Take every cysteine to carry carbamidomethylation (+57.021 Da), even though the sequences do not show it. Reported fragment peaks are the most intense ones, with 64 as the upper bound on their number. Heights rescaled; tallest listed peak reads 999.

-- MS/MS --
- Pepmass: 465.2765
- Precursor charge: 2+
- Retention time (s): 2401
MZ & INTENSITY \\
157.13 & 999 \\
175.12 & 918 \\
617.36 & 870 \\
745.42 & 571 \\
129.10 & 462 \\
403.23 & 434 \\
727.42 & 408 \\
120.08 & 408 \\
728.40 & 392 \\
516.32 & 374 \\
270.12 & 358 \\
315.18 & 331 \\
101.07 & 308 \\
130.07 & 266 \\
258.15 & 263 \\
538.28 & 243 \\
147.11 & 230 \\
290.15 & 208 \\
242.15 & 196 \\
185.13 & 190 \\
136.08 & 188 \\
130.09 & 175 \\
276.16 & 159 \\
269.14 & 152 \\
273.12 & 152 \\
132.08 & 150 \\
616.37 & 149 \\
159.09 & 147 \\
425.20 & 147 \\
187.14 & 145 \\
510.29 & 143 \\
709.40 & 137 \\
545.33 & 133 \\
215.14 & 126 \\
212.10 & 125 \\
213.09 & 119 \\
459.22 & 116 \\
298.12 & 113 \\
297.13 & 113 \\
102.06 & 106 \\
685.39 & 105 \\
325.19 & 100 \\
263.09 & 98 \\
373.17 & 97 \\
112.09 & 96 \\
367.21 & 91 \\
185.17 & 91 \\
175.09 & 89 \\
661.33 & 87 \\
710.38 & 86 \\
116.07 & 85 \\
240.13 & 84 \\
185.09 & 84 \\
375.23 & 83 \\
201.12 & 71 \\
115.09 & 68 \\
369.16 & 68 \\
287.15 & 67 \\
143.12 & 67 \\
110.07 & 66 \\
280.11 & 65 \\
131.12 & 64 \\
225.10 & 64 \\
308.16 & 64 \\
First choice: IAQTLIDR (0.99)
Theoretical neutral mass: 928.5342 Da | Explained intensity: 45% | Protein: Flagellar hook-basal body complex protein FliE (HMPREF9195_02247, A0AA87TE01) | Residues: 101-108 | Order not shown by the fragments: I1-A2
Peak labels: a2 157.13 | y1 175.12 | y5 617.36 | y6 745.42 | y3 403.23 | y6-H2O 727.42 | y6-NH3 728.40 | y4 516.32 | y2 290.15 | b2 185.13 | y2-NH3 273.12 | internal TL-CO 187.14 | internal TL 215.14 | imm. R-NH3 112.09

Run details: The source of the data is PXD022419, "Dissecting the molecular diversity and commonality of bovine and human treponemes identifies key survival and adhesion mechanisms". Recorded for this sample: organism: Treponema sp. T19; material: cell pellet. The enzyme used for digestion was trypsin. MS/MS acquired on Q Exactive.